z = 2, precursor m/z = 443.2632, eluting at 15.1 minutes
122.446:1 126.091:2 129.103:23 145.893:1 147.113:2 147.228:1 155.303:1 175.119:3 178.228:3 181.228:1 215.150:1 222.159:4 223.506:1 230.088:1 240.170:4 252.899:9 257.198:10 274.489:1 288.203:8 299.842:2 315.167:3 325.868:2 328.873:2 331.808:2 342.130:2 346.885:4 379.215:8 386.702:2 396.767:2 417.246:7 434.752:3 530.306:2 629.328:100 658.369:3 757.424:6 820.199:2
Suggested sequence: KKPDELR
Certainty: 0.99
Next best: none close
Formula: C38H68N12O12 | Theoretical neutral mass: 884.5080 Da | Intensity explained: 67% | From protein: Protein DEK (Dek, Q7TNV0) | Observed mass: 884.512 Da
Identified fragments:
175.119 → y1
240.170 → b2-NH3
257.198 → b2
288.203 → y2
315.167 → y5 2+
342.130 → internal-PDE
379.215 → y6 2+
417.246 → y3
434.752 → prec-NH3 2+
629.328 → y5
757.424 → y6

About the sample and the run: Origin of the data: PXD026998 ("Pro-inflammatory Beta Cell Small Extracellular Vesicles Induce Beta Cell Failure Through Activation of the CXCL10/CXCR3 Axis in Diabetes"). The sample derives from Mus musculus. Proteolysis was carried out with trypsin. Note that the data were acquired on Orbitrap Fusion Lumos with HCD fragmentation.